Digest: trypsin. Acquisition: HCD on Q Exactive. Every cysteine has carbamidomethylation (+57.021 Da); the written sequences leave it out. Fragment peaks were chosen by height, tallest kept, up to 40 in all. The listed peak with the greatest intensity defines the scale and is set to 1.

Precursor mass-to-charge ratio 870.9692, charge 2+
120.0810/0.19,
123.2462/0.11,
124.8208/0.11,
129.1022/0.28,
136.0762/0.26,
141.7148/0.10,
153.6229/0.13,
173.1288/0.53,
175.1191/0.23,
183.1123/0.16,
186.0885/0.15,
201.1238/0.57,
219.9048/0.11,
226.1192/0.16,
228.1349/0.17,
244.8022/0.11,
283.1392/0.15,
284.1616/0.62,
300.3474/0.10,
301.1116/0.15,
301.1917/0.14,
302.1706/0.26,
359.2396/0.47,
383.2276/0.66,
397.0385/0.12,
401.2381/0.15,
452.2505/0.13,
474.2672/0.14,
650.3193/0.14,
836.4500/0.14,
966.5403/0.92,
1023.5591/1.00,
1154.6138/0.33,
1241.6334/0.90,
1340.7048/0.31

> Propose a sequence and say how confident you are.
TVTVVSMGPPQAVDALR (confidence 0.99)

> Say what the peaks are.
m/z 173.1288: a2
m/z 175.1191: y1
m/z 183.1123: b2-H2O
m/z 201.1238: b2
m/z 226.1192: internal PQ
m/z 284.1616: b3-H2O
m/z 302.1706: b3
m/z 359.2396: y3
m/z 383.2276: b4-H2O
m/z 401.2381: b4
m/z 474.2672: y4
m/z 966.5403: y9
m/z 1023.5591: y10
m/z 1154.6138: y11
m/z 1241.6334: y12
m/z 1340.7048: y13

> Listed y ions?
y1, y3, y4, y9, y10, y11, y12 and y13.